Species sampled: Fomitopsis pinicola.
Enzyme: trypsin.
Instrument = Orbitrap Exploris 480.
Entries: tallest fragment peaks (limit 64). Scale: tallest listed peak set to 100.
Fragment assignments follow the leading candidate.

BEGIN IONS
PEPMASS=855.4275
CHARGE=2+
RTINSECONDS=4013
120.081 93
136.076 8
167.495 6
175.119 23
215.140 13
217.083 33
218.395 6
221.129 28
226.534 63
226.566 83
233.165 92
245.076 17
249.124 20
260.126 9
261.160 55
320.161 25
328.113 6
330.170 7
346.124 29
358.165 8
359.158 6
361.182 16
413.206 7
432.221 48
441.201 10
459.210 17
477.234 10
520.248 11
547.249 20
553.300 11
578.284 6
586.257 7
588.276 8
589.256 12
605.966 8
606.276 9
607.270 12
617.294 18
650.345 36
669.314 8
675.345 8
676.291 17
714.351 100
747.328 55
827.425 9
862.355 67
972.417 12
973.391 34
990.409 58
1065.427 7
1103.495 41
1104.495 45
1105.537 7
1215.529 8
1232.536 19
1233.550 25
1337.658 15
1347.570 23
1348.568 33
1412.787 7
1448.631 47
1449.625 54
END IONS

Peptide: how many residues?
A total of 15 residues.

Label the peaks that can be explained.
F immonium 120.081
Y immonium 136.076
a2+ 221.129
b2+ 249.124
b3+ 320.161
int(AATD) 359.158
y4+ 520.248
y5-CH4SO+ 553.300
b6-H2O+ 589.256
b6+ 607.270
y5+ 617.294
y6+ 714.351
y7+ 827.425

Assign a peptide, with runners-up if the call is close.
#1 TFAATDIYLPPPM[Oxidation]EK (99%)
Likely co-fragmented peptide: FLTDELQDAEDAGER, 2+, precursor 854.89. Ions: y1+ 175.119, b2+ 261.160, y3+ 361.182, y4+ 432.221, b4+ 477.234, y5+ 547.249, b5+ 606.276, y6+ 676.291, y7+ 747.328, y8+ 862.355, y9+ 990.409, y10+ 1103.495, y11+ 1232.536, y12+ 1347.570